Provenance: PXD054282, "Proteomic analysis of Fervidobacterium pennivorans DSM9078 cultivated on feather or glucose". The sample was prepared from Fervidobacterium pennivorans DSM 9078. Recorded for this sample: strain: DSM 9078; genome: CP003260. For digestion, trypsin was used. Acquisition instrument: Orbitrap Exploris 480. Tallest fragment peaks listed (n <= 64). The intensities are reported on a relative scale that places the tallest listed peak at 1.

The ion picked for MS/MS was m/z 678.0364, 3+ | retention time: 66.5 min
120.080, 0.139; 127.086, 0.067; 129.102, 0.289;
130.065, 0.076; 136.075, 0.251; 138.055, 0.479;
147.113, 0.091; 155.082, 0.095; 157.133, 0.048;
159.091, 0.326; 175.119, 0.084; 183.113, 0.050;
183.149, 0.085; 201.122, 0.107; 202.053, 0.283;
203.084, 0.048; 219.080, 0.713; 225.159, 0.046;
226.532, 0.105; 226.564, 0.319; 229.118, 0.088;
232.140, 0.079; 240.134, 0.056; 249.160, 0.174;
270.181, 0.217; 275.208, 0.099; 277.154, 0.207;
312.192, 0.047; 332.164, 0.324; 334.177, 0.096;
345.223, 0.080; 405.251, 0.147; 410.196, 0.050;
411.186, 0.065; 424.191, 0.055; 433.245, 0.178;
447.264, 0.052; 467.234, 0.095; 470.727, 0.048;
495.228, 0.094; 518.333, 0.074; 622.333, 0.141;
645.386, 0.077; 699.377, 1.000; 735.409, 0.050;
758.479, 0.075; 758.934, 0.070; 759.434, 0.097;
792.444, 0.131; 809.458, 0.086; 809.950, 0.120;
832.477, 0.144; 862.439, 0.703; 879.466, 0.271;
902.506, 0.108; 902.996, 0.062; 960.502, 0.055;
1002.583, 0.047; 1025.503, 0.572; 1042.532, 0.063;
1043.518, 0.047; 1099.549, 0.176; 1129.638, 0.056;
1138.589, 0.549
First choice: LDWTTASKEELIEQIKK [fairly high, 90%]
Mods: none; Formula: C91H150N22O30; Precursor error: -0.7 ppm; Matched intensity: 15%; Bonds covered: 8 of 16; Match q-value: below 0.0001; Protein match: Ion-translocating oxidoreductase complex subunit C (rnfC, H9U9Z4); Species: Fervidobacterium pennivorans; Precursor neutral mass: 2031.087 Da
Peak identities: 159.09 (imm W) | 129.10 (y1-H2O) | 902.51 (y15++) | 201.12 (a2) | 275.21 (y2) | 759.43 (y13++ 13C) | 147.11 (y1) | 229.12 (b2) | 809.46 (y14++) | 645.39 (y5) | 758.48 (y6) | 758.93 (y13++) | 1129.64 (y9)
Probable co-eluting peptide: AM[+15.9949]LYYPQELGR (2+), giving 175.12 (y1) | 219.08 (b2) | 232.14 (y2) | 332.16 (b3) | 345.22 (y3) | 495.23 (b4) | 699.38 (y6) | 862.44 (y7) | 1025.50 (y8) | 1138.59 (y9)